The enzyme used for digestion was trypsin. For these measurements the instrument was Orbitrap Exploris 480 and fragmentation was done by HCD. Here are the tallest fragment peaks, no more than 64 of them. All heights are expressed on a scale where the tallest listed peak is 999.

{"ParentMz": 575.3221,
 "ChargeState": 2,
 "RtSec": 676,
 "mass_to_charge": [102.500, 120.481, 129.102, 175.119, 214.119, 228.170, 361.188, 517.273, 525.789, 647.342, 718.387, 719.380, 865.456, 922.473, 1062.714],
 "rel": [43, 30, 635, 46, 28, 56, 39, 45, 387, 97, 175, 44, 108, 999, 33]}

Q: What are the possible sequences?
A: VKGFATNIGSR
Est. probability: 0.99
Not ruled out: -

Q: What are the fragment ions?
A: 175.119 y1; 228.170 b2; 517.273 y10-NH3++; 525.789 y10++; 647.342 y6; 718.387 b7; 865.456 y8; 922.473 y9

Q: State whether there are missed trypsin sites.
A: 1 missed, following K2.

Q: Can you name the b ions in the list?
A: b2 and b7.